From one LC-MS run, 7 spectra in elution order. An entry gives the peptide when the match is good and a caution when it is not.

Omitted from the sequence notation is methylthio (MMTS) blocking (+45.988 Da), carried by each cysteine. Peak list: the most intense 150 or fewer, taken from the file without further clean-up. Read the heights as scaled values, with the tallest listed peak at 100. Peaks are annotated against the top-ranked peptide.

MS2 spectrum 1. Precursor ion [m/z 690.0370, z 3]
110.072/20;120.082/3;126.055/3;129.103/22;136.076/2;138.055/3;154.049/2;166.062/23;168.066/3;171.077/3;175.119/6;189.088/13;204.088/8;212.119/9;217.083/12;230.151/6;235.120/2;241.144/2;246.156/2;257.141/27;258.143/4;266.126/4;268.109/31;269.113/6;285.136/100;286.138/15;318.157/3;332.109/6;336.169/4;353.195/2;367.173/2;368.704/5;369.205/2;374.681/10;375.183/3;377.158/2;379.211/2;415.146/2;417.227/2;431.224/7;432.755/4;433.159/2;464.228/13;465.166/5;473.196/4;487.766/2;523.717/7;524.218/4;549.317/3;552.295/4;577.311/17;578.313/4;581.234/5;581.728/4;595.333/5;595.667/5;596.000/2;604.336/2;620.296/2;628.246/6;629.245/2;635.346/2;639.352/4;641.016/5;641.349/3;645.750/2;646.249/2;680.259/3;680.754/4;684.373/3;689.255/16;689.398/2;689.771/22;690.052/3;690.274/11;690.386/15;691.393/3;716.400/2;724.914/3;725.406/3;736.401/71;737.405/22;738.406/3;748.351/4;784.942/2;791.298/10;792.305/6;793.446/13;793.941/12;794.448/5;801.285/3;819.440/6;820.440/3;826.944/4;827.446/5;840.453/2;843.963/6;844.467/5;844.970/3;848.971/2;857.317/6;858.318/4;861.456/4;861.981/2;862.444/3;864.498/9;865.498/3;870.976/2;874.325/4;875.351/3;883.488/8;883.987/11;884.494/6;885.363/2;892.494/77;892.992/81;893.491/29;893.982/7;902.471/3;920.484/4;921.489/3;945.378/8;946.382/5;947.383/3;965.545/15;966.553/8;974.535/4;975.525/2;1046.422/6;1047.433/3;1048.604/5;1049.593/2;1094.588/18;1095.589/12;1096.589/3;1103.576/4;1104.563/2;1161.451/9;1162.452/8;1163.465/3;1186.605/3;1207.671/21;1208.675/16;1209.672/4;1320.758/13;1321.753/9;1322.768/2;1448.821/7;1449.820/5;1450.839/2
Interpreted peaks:
y1	175.119
y5	639.352
y6	736.401
y6++	368.704
y7	864.498
y7++	432.755
y8	965.545
y9	1094.588
y10	1207.671
y10++	604.336
y11	1320.758
y12	1448.821
y12++	724.914
y13++	793.446
y14++	843.963
y15++	892.494
y16+++	641.016
b2	285.136
b5	620.296
b6	748.351
b6++	374.681
b7++	431.224
b8	974.535
b8++	487.766
b9	1103.576
y10-H2O++	595.333
y12-NH3++	716.400
y15-H2O++	883.488
y15-NH3++	883.987
b10-H2O	1186.605
a2	257.141
internal ST-H2O	171.077
internal ST	189.088
internal TK	230.151
internal HP	235.120
internal HQ	266.126
internal PST	286.138
internal HPT-H2O	318.157
internal HPT	336.169
internal THQ	367.173
internal HQI	379.211
internal PTHQ	464.228
internal PTHQI	577.311
H immonium	110.072
F immonium	120.082
Y immonium	136.076
a2 iso1	258.143
y6++ iso1	369.205
b6++ iso1	375.183
internal PTHQI iso1	578.313
y16+++ iso1	641.349
y6 iso1	737.405
y6 iso2	738.406
y13++ iso1	793.941
y13++ iso2	794.448
y14++ iso1	844.467
y14++ iso2	844.970
y7 iso1	865.498
y15-NH3++ iso1	884.494
y15++ iso1	892.992
y15++ iso2	893.491
y8 iso1	966.553
y9 iso1	1095.589
y9 iso2	1096.589
y10 iso1	1208.675
y10 iso2	1209.672
y11 iso1	1321.753
y11 iso2	1322.768
y12 iso1	1449.820
Top hit: FHPTHQIIETKPSTLYR
Confidence: 0.99
Also possible: none close
Precursor mass error: -0.5 ppm | Share of listed intensity explained: 66% | Bond coverage: 13 of 16

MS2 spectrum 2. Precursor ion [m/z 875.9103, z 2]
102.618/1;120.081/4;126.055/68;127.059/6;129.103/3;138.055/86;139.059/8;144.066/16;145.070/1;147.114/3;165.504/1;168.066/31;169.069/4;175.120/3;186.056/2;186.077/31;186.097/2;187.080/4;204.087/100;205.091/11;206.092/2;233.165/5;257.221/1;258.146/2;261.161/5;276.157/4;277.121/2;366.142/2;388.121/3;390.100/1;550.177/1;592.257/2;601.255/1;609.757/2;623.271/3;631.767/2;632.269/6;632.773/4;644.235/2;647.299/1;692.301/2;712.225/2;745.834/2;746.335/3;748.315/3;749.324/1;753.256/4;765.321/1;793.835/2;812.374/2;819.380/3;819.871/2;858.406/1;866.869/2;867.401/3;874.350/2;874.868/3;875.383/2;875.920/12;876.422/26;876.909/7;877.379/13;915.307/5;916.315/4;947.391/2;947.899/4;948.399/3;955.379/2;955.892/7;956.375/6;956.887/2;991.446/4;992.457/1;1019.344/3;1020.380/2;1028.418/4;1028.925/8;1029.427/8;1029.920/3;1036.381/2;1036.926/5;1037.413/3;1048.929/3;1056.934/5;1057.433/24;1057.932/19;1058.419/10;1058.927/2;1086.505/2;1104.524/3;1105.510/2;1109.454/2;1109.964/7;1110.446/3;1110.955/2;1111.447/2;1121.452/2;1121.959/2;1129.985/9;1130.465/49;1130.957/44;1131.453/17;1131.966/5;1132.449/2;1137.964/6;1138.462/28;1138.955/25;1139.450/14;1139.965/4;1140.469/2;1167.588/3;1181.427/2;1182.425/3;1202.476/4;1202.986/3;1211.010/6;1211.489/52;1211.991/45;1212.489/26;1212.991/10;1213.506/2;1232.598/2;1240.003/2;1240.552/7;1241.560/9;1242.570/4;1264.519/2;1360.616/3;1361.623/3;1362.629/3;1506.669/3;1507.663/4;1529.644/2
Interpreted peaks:
y1	147.114
y2	276.157
y6	748.315
y8	991.446
y9	1104.524
y10	1232.598
y11	1361.623
y12++	745.834
y13++	819.380
b2	261.161
b5	647.299
b11	1360.616
y1-H2O	129.103
y2-H2O	258.146
y7-H2O	858.406
y9-H2O	1086.505
a2	233.165
precursor-NH3++	867.401
precursor++	875.920
F immonium	120.081
y12++ iso1	746.335
y6 iso1	749.324
y8 iso1	992.457
y11 iso1	1362.629
Top hit: LFEEQLDKNNEDEK
Confidence: 0.90
Also possible: none close
Precursor mass error: +0.2 ppm | Share of listed intensity explained: 7% | Bond coverage: 10 of 13

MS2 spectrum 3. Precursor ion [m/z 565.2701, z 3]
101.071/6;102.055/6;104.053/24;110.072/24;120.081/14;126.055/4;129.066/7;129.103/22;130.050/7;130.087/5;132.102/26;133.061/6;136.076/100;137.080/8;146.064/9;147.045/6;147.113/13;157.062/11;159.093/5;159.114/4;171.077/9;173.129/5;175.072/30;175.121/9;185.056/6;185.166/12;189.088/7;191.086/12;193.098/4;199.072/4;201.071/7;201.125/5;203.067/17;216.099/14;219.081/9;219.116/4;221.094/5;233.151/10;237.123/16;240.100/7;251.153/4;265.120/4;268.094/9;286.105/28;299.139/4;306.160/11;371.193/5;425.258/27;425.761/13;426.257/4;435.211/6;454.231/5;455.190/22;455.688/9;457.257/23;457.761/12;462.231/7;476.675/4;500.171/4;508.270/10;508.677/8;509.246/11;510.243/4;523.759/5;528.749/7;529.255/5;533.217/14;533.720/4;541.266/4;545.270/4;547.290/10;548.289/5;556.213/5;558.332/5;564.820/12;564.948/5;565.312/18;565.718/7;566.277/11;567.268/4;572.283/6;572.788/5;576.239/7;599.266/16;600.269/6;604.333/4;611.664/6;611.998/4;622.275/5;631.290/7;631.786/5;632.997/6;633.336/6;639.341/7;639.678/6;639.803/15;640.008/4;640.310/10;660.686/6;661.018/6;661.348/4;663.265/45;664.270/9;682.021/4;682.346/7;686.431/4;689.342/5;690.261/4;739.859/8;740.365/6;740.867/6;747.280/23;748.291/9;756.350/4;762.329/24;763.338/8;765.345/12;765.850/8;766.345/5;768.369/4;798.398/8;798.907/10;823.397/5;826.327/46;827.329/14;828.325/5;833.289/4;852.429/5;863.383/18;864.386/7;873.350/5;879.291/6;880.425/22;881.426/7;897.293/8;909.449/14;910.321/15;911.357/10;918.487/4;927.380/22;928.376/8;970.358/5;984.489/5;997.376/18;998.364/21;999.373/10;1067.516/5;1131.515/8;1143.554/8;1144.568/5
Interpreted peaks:
y1	175.121
y2	306.160
y3	435.211
y7	823.397
y8	880.425
y9++	509.246
y10	1131.515
y11++	639.803
y12++	689.342
y13++	739.859
b2	216.099
y8-NH3	863.383
y11-NH3++	631.290
b2-NH3	199.072
b3-H2O	299.139
b5-H2O	545.270
E immonium	102.055
M immonium	104.053
H immonium	110.072
F immonium	120.081
y11-NH3++ iso1	631.786
y11++ iso1	640.310
y13++ iso1	740.365
y13++ iso2	740.867
y8-NH3 iso1	864.386
y8 iso1	881.426
Top hit: TNTVFNHGSSTIEMR
Confidence: 0.99
Also possible: none close
Precursor mass error: -0.3 ppm | Share of listed intensity explained: 17% | Bond coverage: 10 of 14

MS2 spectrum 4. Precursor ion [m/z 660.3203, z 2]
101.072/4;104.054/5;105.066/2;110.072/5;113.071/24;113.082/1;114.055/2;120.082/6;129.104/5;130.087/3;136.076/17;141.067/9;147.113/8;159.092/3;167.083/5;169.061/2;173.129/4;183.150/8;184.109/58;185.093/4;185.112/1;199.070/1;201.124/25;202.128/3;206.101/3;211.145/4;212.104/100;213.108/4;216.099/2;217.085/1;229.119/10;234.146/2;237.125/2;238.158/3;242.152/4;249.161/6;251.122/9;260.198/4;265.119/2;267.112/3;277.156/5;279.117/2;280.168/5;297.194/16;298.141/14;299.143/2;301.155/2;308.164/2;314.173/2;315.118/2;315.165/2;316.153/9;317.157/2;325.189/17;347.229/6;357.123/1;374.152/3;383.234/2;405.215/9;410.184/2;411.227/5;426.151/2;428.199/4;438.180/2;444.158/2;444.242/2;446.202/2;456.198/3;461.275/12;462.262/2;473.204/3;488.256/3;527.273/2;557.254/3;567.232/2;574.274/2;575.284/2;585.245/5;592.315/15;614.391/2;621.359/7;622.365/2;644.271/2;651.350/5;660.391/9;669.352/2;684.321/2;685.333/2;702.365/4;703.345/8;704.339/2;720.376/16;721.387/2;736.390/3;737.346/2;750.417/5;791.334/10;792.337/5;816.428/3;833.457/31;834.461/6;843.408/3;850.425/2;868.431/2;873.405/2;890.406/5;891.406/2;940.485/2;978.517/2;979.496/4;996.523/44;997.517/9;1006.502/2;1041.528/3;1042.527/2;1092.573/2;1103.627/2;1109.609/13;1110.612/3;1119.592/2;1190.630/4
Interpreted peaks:
y1	147.113
y2	260.198
y5	621.359
y6	736.390
y8	940.485
y9	1041.528
b2	279.117
y1-H2O	129.104
y1-NH3	130.087
a2	251.122
M immonium	104.054
F immonium	120.082
Y immonium	136.076
y5 iso1	622.365
y9 iso1	1042.527
Top hit: MFTGFDPTYIK
Confidence: 0.90
Also possible: none close
Precursor mass error: -0.5 ppm | Share of listed intensity explained: 10% | Bond coverage: 6 of 10
Likely co-fragmented peptide: DLSLVFGNHEST/2 at m/z 659.81, with b2 229.119, b3 316.153, y4 473.204, y7 791.334, y8 890.406

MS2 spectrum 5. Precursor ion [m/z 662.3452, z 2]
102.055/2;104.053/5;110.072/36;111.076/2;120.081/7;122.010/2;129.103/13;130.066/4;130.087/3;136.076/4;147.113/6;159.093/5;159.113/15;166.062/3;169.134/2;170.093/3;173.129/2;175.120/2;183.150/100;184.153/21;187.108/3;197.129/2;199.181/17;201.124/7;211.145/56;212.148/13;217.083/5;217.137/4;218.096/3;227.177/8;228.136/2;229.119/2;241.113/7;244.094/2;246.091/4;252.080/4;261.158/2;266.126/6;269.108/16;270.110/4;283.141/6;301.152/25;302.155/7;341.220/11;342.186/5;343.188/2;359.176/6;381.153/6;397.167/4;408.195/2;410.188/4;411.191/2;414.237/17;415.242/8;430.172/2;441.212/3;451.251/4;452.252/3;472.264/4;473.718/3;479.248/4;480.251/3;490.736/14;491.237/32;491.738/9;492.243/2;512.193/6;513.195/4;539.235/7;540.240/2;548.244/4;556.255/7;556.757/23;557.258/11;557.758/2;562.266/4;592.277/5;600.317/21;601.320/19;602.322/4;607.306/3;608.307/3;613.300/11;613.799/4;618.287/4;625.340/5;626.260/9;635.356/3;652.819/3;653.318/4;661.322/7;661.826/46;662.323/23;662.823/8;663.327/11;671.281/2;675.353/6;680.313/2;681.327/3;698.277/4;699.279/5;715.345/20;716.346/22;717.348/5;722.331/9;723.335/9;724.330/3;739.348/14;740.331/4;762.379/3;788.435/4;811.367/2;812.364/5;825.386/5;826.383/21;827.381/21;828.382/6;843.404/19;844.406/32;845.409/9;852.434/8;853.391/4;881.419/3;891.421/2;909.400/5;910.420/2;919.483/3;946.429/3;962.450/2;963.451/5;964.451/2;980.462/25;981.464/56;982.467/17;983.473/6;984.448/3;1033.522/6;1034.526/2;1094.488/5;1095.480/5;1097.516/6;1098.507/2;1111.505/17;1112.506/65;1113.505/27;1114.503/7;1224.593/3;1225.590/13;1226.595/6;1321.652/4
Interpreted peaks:
y1	147.113
y2	261.158
y3	408.195
y4	539.235
y5	626.260
y6	739.348
y7	852.434
y9	1097.516
b2	227.177
b3	341.220
b4	472.264
y1-H2O	129.103
y1-NH3	130.087
y5-CH4SO	562.266
y6-CH4SO	675.353
y6-NH3	722.331
y7-CH4SO	788.435
y8-CH4SO	919.483
y9-CH4SO	1033.522
a2	199.181
M immonium	104.053
y4 iso1	540.240
y9-CH4SO iso1	1034.526
Top hit: LLNMILSMM[+15.9949]NK
Confidence: 0.45
Also possible: LLNMILSM[+15.9949]MNK - 0.45
The fragments leave the site open.

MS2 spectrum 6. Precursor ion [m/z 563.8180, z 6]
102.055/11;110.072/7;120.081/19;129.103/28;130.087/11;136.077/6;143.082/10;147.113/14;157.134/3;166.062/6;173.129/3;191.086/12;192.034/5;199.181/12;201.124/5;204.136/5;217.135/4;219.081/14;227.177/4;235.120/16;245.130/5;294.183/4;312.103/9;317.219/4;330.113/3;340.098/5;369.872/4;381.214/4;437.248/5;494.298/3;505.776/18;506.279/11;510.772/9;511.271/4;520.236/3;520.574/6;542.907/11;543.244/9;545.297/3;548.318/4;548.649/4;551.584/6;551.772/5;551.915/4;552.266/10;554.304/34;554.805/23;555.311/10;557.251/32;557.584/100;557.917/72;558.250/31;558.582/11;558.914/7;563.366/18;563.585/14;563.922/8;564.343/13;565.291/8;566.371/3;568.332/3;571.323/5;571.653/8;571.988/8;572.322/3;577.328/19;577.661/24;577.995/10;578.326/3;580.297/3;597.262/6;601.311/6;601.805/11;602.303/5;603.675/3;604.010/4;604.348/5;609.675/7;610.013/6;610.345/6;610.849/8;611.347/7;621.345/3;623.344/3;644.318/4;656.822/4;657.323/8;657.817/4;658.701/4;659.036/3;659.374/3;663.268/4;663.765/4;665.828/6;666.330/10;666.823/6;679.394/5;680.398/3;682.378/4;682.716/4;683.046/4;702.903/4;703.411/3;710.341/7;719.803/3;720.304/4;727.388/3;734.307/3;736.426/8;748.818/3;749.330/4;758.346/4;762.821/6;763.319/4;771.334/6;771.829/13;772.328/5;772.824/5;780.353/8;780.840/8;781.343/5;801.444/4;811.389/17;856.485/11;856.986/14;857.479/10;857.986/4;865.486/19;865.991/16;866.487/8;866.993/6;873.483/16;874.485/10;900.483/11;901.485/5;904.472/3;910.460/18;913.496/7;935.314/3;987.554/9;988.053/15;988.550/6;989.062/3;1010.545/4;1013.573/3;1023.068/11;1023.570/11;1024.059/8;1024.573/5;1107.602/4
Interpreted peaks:
y1	147.113
y2	294.183
y3	381.214
y4	494.298
y5	623.344
y6	736.426
y7	873.483
y7++	437.248
y8	1010.545
y8++	505.776
y9	1107.602
y9++	554.304
y9+++	369.872
y10++	610.849
y12++	702.903
b5	621.345
b7	904.472
b13+++	548.318
b14++	865.486
b14+++	577.328
b15+++	609.675
b16++	987.554
b16+++	658.701
b17++	1023.068
b17+++	682.378
y1-H2O	129.103
y1-NH3	130.087
y9-H2O++	545.297
b14-H2O++	856.485
b14-NH3++	856.986
internal PHHLEI	727.388
E immonium	102.055
H immonium	110.072
F immonium	120.081
y8++ iso1	506.279
b13+++ iso1	548.649
y9++ iso1	554.805
y9++ iso2	555.311
b14+++ iso1	577.661
b14+++ iso2	577.995
b14+++ iso3	578.326
b15+++ iso1	610.013
b15+++ iso2	610.345
y10++ iso1	611.347
b16+++ iso1	659.036
b16+++ iso2	659.374
b17+++ iso1	682.716
b17+++ iso2	683.046
y12++ iso1	703.411
b14++ iso1	865.991
b14++ iso2	866.487
b14++ iso3	866.993
y7 iso1	874.485
b16++ iso1	988.053
b16++ iso2	988.550
b17++ iso1	1023.570
Top hit: KPFFTPWKPRPFLSPFAILPHHLEISFK
Confidence: 0.99
Also possible: none close
Precursor mass error: +0.1 ppm | Share of listed intensity explained: 38% | Bond coverage: 17 of 27

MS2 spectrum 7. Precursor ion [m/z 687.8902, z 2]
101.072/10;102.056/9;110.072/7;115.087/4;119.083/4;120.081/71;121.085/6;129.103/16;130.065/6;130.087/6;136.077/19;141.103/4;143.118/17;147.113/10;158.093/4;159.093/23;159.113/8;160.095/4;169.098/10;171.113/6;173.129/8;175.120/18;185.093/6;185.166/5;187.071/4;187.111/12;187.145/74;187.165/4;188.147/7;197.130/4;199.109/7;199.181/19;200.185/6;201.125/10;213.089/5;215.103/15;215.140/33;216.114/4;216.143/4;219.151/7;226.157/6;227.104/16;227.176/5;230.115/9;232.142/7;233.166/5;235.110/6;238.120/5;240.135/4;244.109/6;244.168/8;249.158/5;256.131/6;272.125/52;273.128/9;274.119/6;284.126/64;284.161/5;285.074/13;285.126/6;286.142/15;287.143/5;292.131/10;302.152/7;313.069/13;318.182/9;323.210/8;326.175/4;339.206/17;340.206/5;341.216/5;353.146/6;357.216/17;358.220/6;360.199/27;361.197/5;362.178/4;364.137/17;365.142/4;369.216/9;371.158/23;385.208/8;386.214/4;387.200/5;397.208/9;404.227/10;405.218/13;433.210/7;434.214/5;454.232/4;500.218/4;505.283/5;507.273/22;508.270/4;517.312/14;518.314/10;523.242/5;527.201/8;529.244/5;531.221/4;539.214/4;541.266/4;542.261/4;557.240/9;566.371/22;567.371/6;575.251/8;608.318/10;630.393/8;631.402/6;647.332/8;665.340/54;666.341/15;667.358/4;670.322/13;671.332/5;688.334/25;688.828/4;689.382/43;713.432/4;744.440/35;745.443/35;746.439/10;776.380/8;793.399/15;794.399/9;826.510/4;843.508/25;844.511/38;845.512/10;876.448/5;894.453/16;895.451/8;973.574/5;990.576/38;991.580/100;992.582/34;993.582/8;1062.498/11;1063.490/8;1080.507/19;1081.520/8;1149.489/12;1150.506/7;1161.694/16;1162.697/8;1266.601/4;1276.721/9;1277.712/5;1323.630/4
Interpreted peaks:
y1	175.120
y3	404.227
y4	517.312
y5	630.393
y6	744.440
y7	843.508
y8	990.576
b2	215.103
b3	272.125
b4	385.208
y1-NH3	158.093
y3-H2O	386.214
y3-NH3	387.200
a2	187.111
a4	357.216
internal DGI	286.142
internal GIF	318.182
internal DGIF	433.210
Q immonium	101.072
F immonium	120.081
F immonium iso1	121.085
b3 iso1	273.128
internal DGI iso1	287.143
a4 iso1	358.220
y4 iso1	518.314
y5 iso1	631.402
y6 iso1	745.443
Top hit: VDGIFVNILTQR
Confidence: 0.99
Also possible: none close
Precursor mass error: -0.6 ppm | Share of listed intensity explained: 24% | Bond coverage: 9 of 11

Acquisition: Derived from Saccharomyces cerevisiae. The study screens AMPylated (and phosphorylated) proteins in yeast mitochondria from wild-type cells and cells lacking the SelO-family AMPylase Fmp40. Percoll-purified mitochondria from both strains were analysed label-free, alongside Trx3-myc pull-downs from both backgrounds. A role for Atp16 serine 29 modification in ATP synthase coupling was then tested with point mutants. Percoll-gradient purified mitochondria from YPGlyA-grown cells, guanidine lysis, acetone precipitation, tryptic digestion; Evosep One with Orbitrap Exploris 480, DDA positive mode; searches include phosphoadenosine (HKSTY) and phosphorylation variable modifications. The sample: material: mitochondria; method: Orbitrap Exploris 480, DDA positive mode. Protein digestion was performed with trypsin.